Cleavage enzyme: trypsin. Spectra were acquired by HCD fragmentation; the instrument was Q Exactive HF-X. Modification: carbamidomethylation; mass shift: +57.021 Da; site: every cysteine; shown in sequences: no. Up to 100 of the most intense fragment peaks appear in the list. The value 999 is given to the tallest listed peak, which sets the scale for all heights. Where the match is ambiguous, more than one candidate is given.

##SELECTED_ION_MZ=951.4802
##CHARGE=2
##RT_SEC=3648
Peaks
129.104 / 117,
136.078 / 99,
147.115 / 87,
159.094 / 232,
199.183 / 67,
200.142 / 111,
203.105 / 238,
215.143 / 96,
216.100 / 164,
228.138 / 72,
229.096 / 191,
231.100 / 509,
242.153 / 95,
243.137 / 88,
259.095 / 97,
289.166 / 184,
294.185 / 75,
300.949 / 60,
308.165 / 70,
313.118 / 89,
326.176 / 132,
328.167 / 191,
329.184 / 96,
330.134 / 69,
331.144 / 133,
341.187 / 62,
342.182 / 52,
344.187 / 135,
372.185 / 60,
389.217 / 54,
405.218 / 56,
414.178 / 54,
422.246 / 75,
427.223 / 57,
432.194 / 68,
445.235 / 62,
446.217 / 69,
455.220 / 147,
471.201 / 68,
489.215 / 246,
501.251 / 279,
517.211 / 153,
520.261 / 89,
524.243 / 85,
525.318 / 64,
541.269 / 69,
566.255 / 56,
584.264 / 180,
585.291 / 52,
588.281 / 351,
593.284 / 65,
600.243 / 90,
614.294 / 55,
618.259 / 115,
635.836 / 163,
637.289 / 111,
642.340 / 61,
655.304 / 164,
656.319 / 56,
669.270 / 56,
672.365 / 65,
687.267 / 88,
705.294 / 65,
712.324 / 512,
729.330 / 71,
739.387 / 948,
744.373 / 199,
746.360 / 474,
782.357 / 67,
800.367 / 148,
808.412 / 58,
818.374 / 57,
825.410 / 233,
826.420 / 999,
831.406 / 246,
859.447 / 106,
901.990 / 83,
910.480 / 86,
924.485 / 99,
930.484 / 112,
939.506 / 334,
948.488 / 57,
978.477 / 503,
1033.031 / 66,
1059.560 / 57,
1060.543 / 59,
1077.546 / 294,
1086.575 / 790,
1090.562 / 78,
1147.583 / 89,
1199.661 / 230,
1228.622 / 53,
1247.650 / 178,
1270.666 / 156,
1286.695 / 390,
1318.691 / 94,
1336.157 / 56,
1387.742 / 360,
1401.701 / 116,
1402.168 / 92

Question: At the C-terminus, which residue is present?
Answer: Arginine, i.e. R.

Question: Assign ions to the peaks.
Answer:
  289.166 y2 +NR
  501.251 y4 +PD
  588.281 y5 +S
  744.373 y7 +GV
  831.406 y8 +S
  978.477 y9 +F
  1077.546 y10 +V
  1247.650 y12 +GL
  1318.691 y13 +A
  326.176 b3 +(pyro)-QTL
  455.220 b4 +E
  584.264 b5 +E
  655.304 b6 +A
  712.324 b7 +G
  825.410 b8 +L
  924.485 b9 +V
  1401.701 b14
  308.165 b3-H2O
  566.255 b5-H2O
  637.289 b6-H2O
  427.223 a4
  242.153 AGL internal
  330.134 EEA internal
  341.187 GVSP internal
  344.187 TLE internal

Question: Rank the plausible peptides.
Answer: (pyro)-QTLEEAGLVFSGVSPDNR
Probability: 0.99
Close rivals: -
Likely interfering peptide: ADSGWTSIFISPGYQFK [z=2] - y1 147.115, y2 294.185, y3 422.246, b5 517.211, b6 618.259, b7 705.294, y6 739.387, b8 818.374, y7 826.420, y8 939.506, y9 1086.575, y10 1199.661, y11 1286.695, y12 1387.742